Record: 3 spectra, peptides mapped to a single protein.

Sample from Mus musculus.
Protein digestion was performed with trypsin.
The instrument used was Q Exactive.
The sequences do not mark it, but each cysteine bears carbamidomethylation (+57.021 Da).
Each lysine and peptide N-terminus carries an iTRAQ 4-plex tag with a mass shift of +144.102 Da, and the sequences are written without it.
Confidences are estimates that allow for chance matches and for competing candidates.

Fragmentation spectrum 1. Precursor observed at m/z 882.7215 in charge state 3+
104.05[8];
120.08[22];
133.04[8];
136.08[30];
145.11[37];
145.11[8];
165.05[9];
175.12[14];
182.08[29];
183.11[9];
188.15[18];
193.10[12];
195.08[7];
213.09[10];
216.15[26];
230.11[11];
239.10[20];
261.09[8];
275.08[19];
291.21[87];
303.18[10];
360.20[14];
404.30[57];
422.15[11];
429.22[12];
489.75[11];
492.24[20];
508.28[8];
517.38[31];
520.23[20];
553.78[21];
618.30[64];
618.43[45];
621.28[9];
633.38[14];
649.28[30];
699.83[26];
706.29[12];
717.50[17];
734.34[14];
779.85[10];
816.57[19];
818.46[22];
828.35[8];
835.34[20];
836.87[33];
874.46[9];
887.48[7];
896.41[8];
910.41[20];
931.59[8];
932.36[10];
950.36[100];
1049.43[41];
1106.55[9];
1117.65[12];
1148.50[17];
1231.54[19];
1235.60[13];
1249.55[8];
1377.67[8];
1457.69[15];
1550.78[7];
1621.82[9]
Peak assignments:
182.08 → y1 +Y
239.10 → y2 +G
633.38 → b3 +KSE
818.46 → b5 +GQ
489.75 → b6^2+ +C
1106.55 → b7 +Q
553.78 → b7^2+
1235.60 → b8 +E
618.30 → b8^2+
699.83 → b9^2+ +Y
779.85 → b10^2+ +C
836.87 → b11^2+ +N
910.41 → b12^2+ +F
828.35 → b11-NH3^2+
422.15 → internal-CNF
104.05 → imm(M)
120.08 → imm(F)
133.04 → imm(C(cam))
136.08 → imm(Y)
145.11 → intact tag
Possible peptides:
  KSEGQCQEYCNFMETQVGY: secure, 99%

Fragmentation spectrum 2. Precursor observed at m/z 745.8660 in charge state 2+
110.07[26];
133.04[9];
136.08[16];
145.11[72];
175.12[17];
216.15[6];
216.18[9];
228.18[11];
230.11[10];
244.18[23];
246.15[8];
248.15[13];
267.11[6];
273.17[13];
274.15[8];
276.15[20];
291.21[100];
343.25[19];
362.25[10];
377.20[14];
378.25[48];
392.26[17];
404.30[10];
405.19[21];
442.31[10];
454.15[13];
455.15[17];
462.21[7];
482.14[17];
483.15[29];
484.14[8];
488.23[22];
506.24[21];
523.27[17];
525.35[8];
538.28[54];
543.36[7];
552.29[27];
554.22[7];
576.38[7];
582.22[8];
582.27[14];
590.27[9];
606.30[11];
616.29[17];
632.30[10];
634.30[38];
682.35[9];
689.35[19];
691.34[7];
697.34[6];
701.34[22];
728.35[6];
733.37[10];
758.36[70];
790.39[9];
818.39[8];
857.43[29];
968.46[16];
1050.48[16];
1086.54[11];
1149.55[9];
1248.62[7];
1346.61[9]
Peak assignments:
291.21 → y1 +K
378.25 → y2 +S
538.28 → y3 +C
701.34 → y4 +Y
758.36 → y5 +G
857.43 → y6 +V
1086.54 → y8 +TQ
276.15 → b1 +M
405.19 → b2 +E
506.24 → b3 +T
634.30 → b4 +Q
733.37 → b5 +V
790.39 → b6 +G
968.46 → y7-NH3
488.23 → b3-H2O
616.29 → b4-H2O
248.15 → a1
377.20 → a2
606.30 → a4
230.11 → internal-TQ
133.04 → imm(C(cam))
136.08 → imm(Y)
145.11 → intact tag
Possible peptides:
  METQVGYCSK: secure, 99%

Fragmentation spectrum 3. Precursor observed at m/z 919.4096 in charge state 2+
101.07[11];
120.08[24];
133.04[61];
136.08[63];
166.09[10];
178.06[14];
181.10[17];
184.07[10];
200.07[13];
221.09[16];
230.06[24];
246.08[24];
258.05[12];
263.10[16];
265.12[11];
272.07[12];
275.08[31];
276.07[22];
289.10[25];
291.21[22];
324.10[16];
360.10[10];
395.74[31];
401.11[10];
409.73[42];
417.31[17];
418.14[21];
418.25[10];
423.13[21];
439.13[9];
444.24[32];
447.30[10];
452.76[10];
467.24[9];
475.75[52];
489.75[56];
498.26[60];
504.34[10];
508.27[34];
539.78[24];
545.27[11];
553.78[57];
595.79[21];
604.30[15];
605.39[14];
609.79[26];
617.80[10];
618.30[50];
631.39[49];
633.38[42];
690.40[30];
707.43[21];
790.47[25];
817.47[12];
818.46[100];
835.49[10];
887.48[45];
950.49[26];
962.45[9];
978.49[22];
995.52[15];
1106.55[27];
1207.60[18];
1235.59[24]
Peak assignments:
166.09 → y1 +F
417.31 → b1 +K
504.34 → b2 +S
633.38 → b3 +E
690.40 → b4 +G
818.46 → b5 +Q
978.49 → b6 +C
489.75 → b6^2+
1106.55 → b7 +Q
553.78 → b7^2+
1235.59 → b8 +E
618.30 → b8^2+
263.10 → y2-NH3
423.13 → y3-NH3
545.27 → b7-NH3^2+
609.79 → b8-NH3^2+
605.39 → a3
790.47 → a5
950.49 → a6
1207.60 → a8
418.14 → internal-CQE
101.07 → imm(Q)
120.08 → imm(F)
133.04 → imm(C(cam))
136.08 → imm(Y)
Possible peptides:
  KSEGQCQEYCNF: secure, 99%

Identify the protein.
Sperm-associated antigen 11B (Spag11b, Q3UW43).

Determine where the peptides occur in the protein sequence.
KSEGQCQEYCNF (82-93), KSEGQCQEYCNFMETQVGY (82-100), METQVGYCSK (94-103).

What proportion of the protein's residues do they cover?
22/113 residues (19%).